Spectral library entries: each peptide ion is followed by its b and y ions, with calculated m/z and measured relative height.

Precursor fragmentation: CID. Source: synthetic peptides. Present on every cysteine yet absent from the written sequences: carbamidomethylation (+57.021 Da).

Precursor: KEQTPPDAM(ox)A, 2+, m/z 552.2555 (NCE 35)
237.090, 11 y2;
258.145, 3 b2;
308.127, 7 y3;
386.203, 5 b3;
434.214, 3 b8^2;
487.251, 75 b4;
507.732, 86 b9^2;
520.207, 46 y5;
584.304, 3 b5;
617.260, 100 y6;
718.308, 4 y7;
796.384, 11 b7;
846.366, 6 y8;
867.421, 25 b8

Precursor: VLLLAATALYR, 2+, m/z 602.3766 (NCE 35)
175.119, 5 y1;
213.160, 15 b2;
326.244, 33 b3;
338.182, 48 y2;
383.216, 2 y7^2;
439.328, 31 b4;
451.266, 43 y3;
496.300, 24 y9^2;
510.365, 50 b5;
522.303, 47 y4;
552.842, 6 y10^2;
581.402, 44 b6;
623.351, 54 y5;
682.450, 39 b7;
694.388, 90 y6;
753.487, 32 b8;
765.425, 100 y7;
866.571, 42 b9;
878.509, 45 y8;
991.594, 46 y9;
1029.634, 12 b10

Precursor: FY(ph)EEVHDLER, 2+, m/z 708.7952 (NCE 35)
304.162, 4 y2;
384.704, 2 y6^2;
391.105, 27 b2;
417.246, 22 y3;
443.163, 3 b6^2;
449.225, 16 y7^2;
500.676, 5 b7^2;
513.746, 12 y8^2;
520.148, 24 b3;
532.273, 26 y4;
557.218, 3 b8^2;
635.261, 22 y9^2;
649.191, 30 b4;
669.331, 100 y5;
748.259, 12 b5;
768.400, 23 y6;
885.318, 19 b6;
897.442, 16 y7;
1000.345, 16 b7;
1026.485, 27 y8;
1113.429, 7 b8;
1242.471, 18 b9;
1269.515, 5 y9

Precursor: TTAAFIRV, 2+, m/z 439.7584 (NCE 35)
203.103, 36 b2;
267.674, 2 y4^2;
274.187, 21 y2;
338.711, 8 y6^2;
345.177, 20 b4;
381.219, 74 b7^2;
387.271, 23 y3;
389.235, 3 y7^2;
492.245, 11 b5;
534.340, 44 y4;
605.377, 35 y5;
676.414, 100 y6;
761.430, 14 b7

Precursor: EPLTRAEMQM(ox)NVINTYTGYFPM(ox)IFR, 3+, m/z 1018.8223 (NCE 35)
322.187, 5 y2;
340.187, 2 b3;
399.211, 2 b7^2;
413.718, 3 y6^2;
435.271, 4 y3;
441.234, 2 b4;
464.731, 2 b8^2;
495.249, 2 y7^2;
523.760, 2 y8^2;
528.761, 3 b9^2;
574.284, 6 y9^2;
582.307, 5 y4;
597.336, 7 b5;
602.278, 3 b10^2;
655.816, 9 y10^2;
659.300, 12 b11^2;
668.373, 13 b6;
679.360, 70 y5;
706.339, 6 y11^2;
708.834, 23 b12^2;
763.361, 12 y12^2;
765.376, 22 b13^2;
797.415, 12 b7;
819.903, 12 y13^2;
822.398, 18 b14^2;
826.428, 74 y6;
869.437, 10 y14^2;
872.921, 28 b15^2;
926.459, 19 y15^2;
928.456, 45 b8;
954.453, 70 b16^2;
989.491, 62 y7;
1004.977, 33 b17^2;
1033.488, 5 b18^2;
1046.513, 81 y8;
1056.514, 10 b9;
1064.005, 9 y17^2;
1115.019, 36 b19^2;
1129.526, 5 y18^2;
1147.560, 100 y9;
1188.554, 43 b20^2;
1194.047, 3 y19^2;
1203.550, 6 b10;
1229.566, 10 y20^2;
1237.080, 7 b21^2;
1307.616, 6 y21^2;
1310.624, 38 y10;
1317.593, 5 b11;
1358.140, 10 y22^2;
1367.140, 9 b23^2;
1411.672, 15 y11;
1414.682, 6 y23^2;
1416.661, 15 b12;
1440.674, 7 b24^2;
1525.714, 23 y12;
1529.745, 13 b13;
1638.798, 9 y13;
1643.788, 2 b14;
1744.836, 2 b15

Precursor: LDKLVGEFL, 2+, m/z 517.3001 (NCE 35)
229.118, 14 b2;
279.170, 70 y2;
357.213, 7 b3;
403.245, 3 y7^2;
408.213, 3 y3;
451.753, 33 b8^2;
460.758, 4 y8^2;
465.234, 55 y4;
470.297, 14 b4;
564.303, 19 y5;
569.366, 100 b5;
626.387, 5 b6;
677.387, 8 y6;
755.430, 58 b7;
805.482, 29 y7;
902.498, 33 b8;
920.509, 8 y8

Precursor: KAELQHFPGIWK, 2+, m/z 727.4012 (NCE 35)
329.182, 6 b3;
333.192, 36 y2;
427.730, 1 b7^2;
442.266, 10 b4;
446.276, 3 y3;
503.298, 9 y4;
504.767, 7 b9^2;
561.309, 31 b10^2;
563.314, 7 y9^2;
570.325, 14 b5;
600.350, 100 y5;
627.835, 12 y10^2;
654.348, 72 b11^2;
663.354, 89 y11^2;
707.383, 34 b6;
747.419, 39 y6;
854.452, 83 b7;
884.478, 48 y7;
951.505, 5 b8;
1008.526, 5 b9;
1012.536, 20 y8;
1121.610, 82 b10;
1125.620, 17 y9;
1254.663, 6 y10;
1307.690, 16 b11;
1325.700, 9 y11

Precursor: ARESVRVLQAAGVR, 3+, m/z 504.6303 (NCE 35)
175.119, 17 y1;
228.146, 6 b2;
272.148, 6 b5^2;
274.187, 2 y2;
301.174, 2 y6^2;
331.209, 11 y3;
350.198, 27 b6^2;
357.188, 8 b3;
357.716, 4 y7^2;
399.733, 6 b7^2;
402.246, 18 y4;
407.251, 4 y8^2;
444.220, 15 b4;
456.275, 23 b8^2;
473.283, 63 y5;
485.301, 19 y9^2;
520.304, 9 b9^2;
534.835, 13 y10^2;
543.289, 40 b5;
555.823, 9 b10^2;
578.352, 31 y11^2;
591.341, 16 b11^2;
601.342, 45 y6;
619.852, 79 b12^2;
642.873, 100 y12^2;
669.386, 51 b13^2;
699.390, 3 b6;
714.426, 14 y7;
720.923, 2 y13^2;
798.458, 2 b7;
813.494, 10 y8;
911.542, 2 b8

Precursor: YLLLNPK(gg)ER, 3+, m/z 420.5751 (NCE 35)
175.119, 4 y1;
277.155, 30 b2;
304.162, 19 y2;
322.180, 55 y4^2;
379.201, 30 y5^2;
390.239, 12 b3;
435.743, 13 y6^2;
478.782, 3 b7^2;
492.285, 100 y7^2;
503.323, 6 b4;
546.299, 3 y3;
548.827, 21 y8^2;
617.366, 6 b5;
643.352, 20 y4;
757.395, 12 y5

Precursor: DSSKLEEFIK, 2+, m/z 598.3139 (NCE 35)
203.066, 2 b2;
260.197, 7 y2;
290.098, 3 b3;
389.721, 1 y6^2;
407.265, 22 y3;
418.193, 4 b4;
453.768, 18 y7^2;
468.719, 2 b8^2;
497.284, 41 y8^2;
531.277, 17 b5;
536.308, 25 y4;
540.800, 100 y9^2;
660.320, 15 b6;
665.350, 43 y5;
778.435, 84 y6;
789.362, 18 b7;
906.529, 17 y7;
936.431, 22 b8;
993.562, 10 y8;
1049.515, 30 b9

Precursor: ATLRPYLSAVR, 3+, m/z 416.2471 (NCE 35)
173.092, 11 b2;
175.119, 8 y1;
216.632, 8 y4^2;
221.642, 1 b4^2;
270.169, 1 b5^2;
273.174, 3 y5^2;
274.187, 8 y2;
286.176, 2 b3;
345.224, 9 y3;
351.700, 3 b6^2;
354.706, 1 y6^2;
403.232, 4 y7^2;
408.242, 33 b7^2;
432.257, 37 y4;
442.277, 3 b4;
451.758, 14 b8^2;
481.283, 11 y8^2;
487.277, 5 b9^2;
537.825, 100 y9^2;
545.341, 5 y5;
588.348, 7 y10^2;
702.393, 5 b6;
815.477, 4 b7